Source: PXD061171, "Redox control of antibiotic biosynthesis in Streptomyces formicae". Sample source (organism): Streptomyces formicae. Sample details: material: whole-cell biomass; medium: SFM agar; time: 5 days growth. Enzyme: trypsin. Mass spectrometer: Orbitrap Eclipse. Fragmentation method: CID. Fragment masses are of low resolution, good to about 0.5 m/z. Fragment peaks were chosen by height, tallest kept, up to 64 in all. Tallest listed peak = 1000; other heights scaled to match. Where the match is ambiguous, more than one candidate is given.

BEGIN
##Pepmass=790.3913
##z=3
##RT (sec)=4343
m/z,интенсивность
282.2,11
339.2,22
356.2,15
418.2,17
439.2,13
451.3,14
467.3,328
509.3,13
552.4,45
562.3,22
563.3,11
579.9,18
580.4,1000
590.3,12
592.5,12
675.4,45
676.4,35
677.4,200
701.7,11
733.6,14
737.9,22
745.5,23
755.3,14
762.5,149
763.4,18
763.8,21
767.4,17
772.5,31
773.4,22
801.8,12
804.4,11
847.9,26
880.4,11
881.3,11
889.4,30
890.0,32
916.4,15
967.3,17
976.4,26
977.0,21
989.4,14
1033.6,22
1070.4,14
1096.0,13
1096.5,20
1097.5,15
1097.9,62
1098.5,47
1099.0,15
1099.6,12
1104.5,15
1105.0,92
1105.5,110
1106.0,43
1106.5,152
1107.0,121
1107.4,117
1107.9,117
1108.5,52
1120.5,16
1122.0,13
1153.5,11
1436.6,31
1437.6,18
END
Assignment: [TMTpro]-SAEQGRPWWSIGYENER
Confidence: 90%
Not ruled out: none in contention
PTMs: a TMTpro tag on the N-terminus | Chemical formula: C99[13C]7H154N28[15N]2O32 | Precursor mass error: -0.0 ppm | Explained intensity: 15% | Backbone bonds with an ion: 6 of 16 | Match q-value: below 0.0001 | From protein: Cysteine--tRNA ligase (cysS, A0A291QB06) | Residues: 86-102
Fragment assignments: b6++ = 467.3 | b10++ = 745.5 | y14++ = 889.4 | b14++ = 976.4 | b15++ = 1033.6 | b16++ = 1097.9 | y11 = 1436.6 | y11 13C = 1437.6